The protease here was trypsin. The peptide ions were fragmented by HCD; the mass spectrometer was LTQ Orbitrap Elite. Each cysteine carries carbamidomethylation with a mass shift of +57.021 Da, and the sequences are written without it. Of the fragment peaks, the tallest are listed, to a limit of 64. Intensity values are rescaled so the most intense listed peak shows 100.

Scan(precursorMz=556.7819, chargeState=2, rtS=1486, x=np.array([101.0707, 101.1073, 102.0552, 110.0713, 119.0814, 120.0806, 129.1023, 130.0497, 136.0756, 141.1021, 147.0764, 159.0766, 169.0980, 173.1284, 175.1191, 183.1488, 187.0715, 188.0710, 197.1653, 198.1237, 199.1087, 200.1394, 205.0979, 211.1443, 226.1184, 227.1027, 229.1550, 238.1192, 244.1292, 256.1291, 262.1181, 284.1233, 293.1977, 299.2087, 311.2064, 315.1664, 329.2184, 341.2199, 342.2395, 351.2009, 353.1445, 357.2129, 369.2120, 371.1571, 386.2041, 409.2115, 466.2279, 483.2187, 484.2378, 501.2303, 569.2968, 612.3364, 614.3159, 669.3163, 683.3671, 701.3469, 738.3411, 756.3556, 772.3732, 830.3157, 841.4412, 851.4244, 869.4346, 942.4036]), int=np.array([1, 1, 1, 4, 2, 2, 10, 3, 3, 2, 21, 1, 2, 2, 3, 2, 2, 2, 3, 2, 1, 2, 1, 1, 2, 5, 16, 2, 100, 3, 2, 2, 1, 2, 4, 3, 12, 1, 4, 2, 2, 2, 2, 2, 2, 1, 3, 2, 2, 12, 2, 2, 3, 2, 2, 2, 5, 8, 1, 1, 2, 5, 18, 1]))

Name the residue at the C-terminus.
Q = glutamine.

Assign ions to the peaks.
244.1292 -> y2; 147.0764 -> y1; 869.4346 -> b9; 501.2303 -> b5; 756.3556 -> b8; 227.1027 -> y2-NH3; 851.4244 -> b9-H2O; 738.3411 -> b8-H2O; 256.1291 -> internal PAS; 315.1664 -> internal DAK; 130.0497 -> y1-NH3; 169.0980 -> internal PA; 371.1571 -> internal DPAS; 369.2120 -> internal PASL; 141.1021 -> internal PA-CO; 483.2187 -> b5-H2O; 357.2129 -> y3; 612.3364 -> y6; 226.1184 -> y2-H2O; 841.4412 -> a9; 386.2041 -> b4; 187.0715 -> b2; 183.1488 -> internal LP-CO; 200.1394 -> internal AK; 238.1192 -> internal PAS-H2O; 284.1233 -> internal DPA; 669.3163 -> b7; 159.0766 -> a2; 101.1073 -> Imm-K; 211.1443 -> internal LP; 101.0707 -> Imm-Q

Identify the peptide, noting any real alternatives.
ADAKDPASLPQ [98%]